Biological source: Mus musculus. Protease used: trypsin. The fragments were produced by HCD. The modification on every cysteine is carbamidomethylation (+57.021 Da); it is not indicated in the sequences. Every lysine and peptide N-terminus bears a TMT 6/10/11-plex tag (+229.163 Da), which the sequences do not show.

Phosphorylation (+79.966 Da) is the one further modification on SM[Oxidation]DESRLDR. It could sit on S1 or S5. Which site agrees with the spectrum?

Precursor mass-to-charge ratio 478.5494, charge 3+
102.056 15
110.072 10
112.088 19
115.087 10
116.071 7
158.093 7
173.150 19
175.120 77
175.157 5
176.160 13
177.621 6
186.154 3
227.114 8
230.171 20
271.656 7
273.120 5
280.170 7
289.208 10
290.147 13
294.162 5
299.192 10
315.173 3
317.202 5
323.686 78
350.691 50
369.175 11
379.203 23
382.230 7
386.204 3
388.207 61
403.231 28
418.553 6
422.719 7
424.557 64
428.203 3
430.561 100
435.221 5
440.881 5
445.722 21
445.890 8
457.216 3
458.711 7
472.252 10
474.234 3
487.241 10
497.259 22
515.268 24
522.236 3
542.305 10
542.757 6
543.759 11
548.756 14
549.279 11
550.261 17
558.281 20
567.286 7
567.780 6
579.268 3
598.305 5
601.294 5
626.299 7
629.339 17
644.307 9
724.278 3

The modification lies on S1, hence S[Phospho]M[Oxidation]DESRLDR. Take y5++ at 323.686, y6++ at 388.207 and y7++ at 445.722: this evidence fits S1 and not S5.

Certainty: fairly confident
Other possibilities: SM[Oxidation]DES[Phospho]RLDR - doubtful
Explained peaks for the first candidate:
m/z 175.120: y1
m/z 290.147: y2
m/z 403.231: y3
m/z 280.170: y4++
m/z 323.686: y5++
m/z 388.207: y6++
m/z 445.722: y7++
m/z 158.093: y1-NH3
m/z 273.120: y2-NH3
m/z 386.204: y3-NH3
m/z 542.305: y4-NH3
m/z 271.656: y4-NH3++
m/z 629.339: y5-NH3
m/z 315.173: y5-NH3++
m/z 379.203: y6-H2O++
m/z 724.278: b4-CH4SO
m/z 369.175: a1
m/z 445.890: precursor-H3PO4+++
m/z 457.216: precursor-CH4SO+++
m/z 472.252: int SRLD
m/z 102.056: imm(E)
m/z 112.088: imm(R-NH3)
m/z 230.171: tag ion